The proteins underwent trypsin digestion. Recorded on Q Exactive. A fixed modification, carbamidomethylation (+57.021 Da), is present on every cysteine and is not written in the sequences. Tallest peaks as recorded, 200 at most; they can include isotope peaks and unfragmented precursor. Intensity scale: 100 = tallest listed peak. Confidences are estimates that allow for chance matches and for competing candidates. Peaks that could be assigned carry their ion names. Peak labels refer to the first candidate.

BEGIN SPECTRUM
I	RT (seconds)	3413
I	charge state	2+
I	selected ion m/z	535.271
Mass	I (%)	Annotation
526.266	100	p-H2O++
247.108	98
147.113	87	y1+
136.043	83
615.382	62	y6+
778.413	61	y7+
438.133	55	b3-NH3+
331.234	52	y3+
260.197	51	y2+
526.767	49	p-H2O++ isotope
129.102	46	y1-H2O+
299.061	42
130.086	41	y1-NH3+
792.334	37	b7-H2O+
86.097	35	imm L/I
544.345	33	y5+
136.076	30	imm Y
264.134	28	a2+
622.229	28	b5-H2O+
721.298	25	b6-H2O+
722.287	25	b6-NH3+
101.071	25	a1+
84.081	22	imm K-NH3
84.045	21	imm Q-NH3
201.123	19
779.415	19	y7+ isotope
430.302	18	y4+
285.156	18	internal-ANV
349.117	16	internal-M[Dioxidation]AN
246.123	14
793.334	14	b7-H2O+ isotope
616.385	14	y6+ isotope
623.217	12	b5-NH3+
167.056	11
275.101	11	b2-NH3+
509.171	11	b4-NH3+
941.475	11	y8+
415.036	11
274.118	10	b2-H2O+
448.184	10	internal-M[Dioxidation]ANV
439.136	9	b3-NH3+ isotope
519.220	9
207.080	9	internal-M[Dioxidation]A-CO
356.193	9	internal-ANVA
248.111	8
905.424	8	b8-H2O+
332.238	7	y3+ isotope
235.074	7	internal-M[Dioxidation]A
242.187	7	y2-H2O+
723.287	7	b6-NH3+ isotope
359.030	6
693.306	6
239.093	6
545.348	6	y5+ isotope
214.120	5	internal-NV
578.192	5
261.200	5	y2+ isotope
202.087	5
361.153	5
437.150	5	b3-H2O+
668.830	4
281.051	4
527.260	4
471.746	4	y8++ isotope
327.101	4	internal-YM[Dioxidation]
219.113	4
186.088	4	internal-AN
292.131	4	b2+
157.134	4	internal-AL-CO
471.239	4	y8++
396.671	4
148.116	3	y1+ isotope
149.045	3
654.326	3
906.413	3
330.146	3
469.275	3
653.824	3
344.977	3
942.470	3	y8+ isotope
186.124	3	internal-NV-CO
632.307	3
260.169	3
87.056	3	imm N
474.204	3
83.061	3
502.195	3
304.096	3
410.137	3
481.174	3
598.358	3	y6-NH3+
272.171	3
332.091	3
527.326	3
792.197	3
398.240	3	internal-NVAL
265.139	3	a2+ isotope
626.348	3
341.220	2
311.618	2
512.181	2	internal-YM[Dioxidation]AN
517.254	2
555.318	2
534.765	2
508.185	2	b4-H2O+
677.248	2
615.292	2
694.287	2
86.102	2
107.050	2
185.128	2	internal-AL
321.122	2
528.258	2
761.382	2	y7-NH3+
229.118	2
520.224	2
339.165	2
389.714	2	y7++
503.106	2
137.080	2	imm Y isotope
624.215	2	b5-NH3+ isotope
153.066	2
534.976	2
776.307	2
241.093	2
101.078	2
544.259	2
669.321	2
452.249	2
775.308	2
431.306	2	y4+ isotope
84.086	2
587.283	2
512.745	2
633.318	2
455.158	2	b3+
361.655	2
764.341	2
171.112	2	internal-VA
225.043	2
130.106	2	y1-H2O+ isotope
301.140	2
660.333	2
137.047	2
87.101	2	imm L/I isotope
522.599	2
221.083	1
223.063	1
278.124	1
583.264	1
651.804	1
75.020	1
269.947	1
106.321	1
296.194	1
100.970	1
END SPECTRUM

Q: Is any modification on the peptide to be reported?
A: Yes. On the peptide: dioxidation on M3.

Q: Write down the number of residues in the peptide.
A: Its length is 9 residues.

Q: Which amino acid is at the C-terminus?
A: It is lysine (K).

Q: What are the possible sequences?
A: QYM[Dioxidation]ANVALK (confidence 90%)

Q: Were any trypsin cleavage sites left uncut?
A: No missed cleavages.

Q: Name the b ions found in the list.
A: b2 and b3.

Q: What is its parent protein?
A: Protein argonaute 1 (AGO1, O04379), residues 718 to 726; it is shared, with other genes numbering 2.

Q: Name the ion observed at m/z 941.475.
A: Assignment for m/z 941.475: y8+, i.e. the last 8 residues (YMANVALK), charge 1+.